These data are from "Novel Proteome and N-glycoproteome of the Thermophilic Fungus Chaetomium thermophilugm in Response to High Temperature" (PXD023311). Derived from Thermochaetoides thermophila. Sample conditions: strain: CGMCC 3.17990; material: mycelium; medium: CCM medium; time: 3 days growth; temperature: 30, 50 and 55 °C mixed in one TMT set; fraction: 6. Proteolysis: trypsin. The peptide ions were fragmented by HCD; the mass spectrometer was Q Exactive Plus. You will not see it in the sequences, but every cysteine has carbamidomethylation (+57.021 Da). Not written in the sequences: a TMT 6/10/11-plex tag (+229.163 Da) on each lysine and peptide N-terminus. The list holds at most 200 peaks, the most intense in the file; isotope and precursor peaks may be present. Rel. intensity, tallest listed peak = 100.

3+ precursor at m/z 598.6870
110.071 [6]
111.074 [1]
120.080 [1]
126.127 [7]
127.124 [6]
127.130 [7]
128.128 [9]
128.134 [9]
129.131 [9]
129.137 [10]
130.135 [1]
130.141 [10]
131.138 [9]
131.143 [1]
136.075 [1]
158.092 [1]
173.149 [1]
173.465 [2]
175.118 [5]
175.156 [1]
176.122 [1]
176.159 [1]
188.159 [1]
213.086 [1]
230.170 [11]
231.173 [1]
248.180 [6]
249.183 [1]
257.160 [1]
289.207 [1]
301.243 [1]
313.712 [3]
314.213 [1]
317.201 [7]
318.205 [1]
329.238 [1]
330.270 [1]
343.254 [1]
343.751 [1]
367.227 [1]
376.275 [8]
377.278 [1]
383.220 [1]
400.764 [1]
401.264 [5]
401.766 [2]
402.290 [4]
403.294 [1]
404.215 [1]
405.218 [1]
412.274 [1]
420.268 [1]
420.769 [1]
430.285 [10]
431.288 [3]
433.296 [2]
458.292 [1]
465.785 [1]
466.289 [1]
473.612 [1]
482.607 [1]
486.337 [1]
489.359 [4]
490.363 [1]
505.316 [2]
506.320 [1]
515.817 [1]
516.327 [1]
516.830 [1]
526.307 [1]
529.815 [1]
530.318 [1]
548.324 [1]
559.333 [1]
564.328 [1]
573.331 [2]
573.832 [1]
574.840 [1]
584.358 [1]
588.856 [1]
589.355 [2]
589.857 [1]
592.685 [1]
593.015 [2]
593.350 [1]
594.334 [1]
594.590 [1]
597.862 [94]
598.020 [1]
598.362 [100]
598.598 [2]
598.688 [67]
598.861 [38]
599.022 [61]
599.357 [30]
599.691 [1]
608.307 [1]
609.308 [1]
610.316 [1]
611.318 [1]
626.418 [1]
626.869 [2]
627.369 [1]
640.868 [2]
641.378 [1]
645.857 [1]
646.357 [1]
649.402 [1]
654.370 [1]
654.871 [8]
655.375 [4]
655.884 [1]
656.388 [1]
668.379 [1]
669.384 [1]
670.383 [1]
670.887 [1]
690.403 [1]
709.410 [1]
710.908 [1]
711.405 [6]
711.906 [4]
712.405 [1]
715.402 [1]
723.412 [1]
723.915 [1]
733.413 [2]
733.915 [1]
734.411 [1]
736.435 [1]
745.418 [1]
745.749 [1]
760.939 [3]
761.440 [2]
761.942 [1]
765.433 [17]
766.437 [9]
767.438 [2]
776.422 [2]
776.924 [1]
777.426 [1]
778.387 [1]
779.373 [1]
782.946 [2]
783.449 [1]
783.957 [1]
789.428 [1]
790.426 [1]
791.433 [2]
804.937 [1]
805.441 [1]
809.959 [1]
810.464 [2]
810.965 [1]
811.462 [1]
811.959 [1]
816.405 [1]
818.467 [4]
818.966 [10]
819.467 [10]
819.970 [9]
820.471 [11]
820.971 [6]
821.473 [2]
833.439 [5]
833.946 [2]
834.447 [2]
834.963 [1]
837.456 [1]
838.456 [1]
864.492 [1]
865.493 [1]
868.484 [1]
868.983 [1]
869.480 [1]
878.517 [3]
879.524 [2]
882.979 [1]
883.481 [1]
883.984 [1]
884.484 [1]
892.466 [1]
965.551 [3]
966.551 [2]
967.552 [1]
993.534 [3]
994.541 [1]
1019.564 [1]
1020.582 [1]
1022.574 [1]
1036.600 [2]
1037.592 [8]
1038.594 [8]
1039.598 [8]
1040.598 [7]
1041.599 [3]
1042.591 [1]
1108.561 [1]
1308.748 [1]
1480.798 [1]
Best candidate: VKDEQSYIVVR 0.99
Modifications: only the fixed ones | Calculated monoisotopic mass: 1793.0453 Da | Mass error: -3.4 ppm | Share of listed intensity explained: 37% | Protein match: GOLD domain-containing protein (CTHT_0058050, G0SCQ4) | Organism: Chaetomium thermophilum | Order not fixed by the main ion series: none
Peak labels:
175.118,y(1)
486.337,y(4)
649.402,y(5)
736.435,y(6)
864.492,y(7)
993.534,y(8)
1108.561,y(9)
733.413,y(10)^2+
329.238,b(1)
343.751,b(2)^2+
401.264,b(3)^2+
465.785,b(4)^2+
529.815,b(5)^2+
573.331,b(6)^2+
711.405,b(8)^2+
760.939,b(9)^2+
158.092,y(1)-NH3
257.160,y(2)-NH3
564.328,b(6)-H2O^2+
645.857,b(7)-H2O^2+
301.243,a(1)
592.685,prec-H2O^3+
593.015,prec-NH3^3+
598.688,prec^3+
136.075,immonium Y
230.170,whole tag
126.127,tag reporter
127.124,tag reporter
127.130,tag reporter
128.128,tag reporter
128.134,tag reporter
129.131,tag reporter
129.137,tag reporter
130.135,tag reporter
130.141,tag reporter
131.138,tag reporter
131.143,tag reporter
176.122,y(1) M+1
231.173,whole tag M+1
401.766,b(3)^2+ M+1
466.289,b(4)^2+ M+1
530.318,b(5)^2+ M+1
573.832,b(6)^2+ M+1
593.350,prec-NH3^3+ M+1
599.022,prec^3+ M+1
599.357,prec^3+ M+2
599.691,prec^3+ M+3
646.357,b(7)-H2O^2+ M+1
711.906,b(8)^2+ M+1
712.405,b(8)^2+ M+2
733.915,y(10)^2+ M+1
734.411,y(10)^2+ M+2
761.440,b(9)^2+ M+1
761.942,b(9)^2+ M+2
865.493,y(7) M+1
994.541,y(8) M+1